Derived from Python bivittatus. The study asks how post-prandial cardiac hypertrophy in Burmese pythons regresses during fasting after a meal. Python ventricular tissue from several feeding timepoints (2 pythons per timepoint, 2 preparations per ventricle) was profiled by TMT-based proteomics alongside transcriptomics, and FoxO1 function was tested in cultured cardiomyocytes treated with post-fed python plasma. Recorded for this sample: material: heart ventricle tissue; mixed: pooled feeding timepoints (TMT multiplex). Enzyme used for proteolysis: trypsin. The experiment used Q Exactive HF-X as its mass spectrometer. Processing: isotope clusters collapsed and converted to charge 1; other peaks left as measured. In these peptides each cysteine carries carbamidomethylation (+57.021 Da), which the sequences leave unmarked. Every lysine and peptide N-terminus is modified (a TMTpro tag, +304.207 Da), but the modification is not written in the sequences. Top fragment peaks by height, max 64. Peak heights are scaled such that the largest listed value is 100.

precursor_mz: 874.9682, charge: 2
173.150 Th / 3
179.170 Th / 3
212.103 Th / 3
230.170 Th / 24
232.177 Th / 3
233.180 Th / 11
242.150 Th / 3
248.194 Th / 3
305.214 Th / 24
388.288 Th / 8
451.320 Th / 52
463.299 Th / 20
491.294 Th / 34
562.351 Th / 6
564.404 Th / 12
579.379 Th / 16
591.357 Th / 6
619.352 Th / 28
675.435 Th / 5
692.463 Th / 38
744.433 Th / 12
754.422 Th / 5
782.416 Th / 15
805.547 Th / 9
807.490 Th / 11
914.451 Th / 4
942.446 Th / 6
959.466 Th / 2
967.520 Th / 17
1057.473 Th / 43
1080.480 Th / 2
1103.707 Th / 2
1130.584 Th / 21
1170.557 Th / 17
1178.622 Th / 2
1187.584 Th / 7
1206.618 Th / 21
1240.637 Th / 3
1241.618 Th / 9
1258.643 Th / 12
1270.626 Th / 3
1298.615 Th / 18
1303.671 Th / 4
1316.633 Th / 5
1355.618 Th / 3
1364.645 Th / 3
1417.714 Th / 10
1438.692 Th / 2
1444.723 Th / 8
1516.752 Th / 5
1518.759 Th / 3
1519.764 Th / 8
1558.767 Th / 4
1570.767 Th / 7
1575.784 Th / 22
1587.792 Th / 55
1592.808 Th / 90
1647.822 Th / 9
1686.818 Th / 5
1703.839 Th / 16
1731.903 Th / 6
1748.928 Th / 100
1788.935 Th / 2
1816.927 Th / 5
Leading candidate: WQYCDLQK
Estimated confidence: 0.99
Molecular formula: C67[13C]14H123N15[15N]4O21S
Theoretical neutral mass: 1747.9213 Da
Cleavages seen: 7 of 7
Source protein: Plasminogen (PLG, A0A9F5J4Y1)
Stretches of unproven order: none
Peak annotations:
- 242.15: internal LQ
- 305.21: cleaved tag
- 451.32: y(1)+
- 463.30: a(1)+
- 491.29: b(1)+
- 562.35: y(2)-NH3+
- 579.38: y(2)+
- 591.36: a(2)+
- 619.35: b(2)+
- 675.44: y(3)-NH3+
- 692.46: y(3)+
- 754.42: a(3)+
- 782.42: b(3)+
- 807.49: y(4)+
- 914.45: a(4)+
- 942.45: b(4)+
- 967.52: y(5)+
- 1057.47: b(5)+
- 1130.58: y(6)+
- 1170.56: b(6)+
- 1240.64: y(7)-H2O+
- 1241.62: y(7)-NH3+
- 1258.64: y(7)+
- 1270.63: a(7)+
- 1298.62: b(7)+
- 1748.93: p+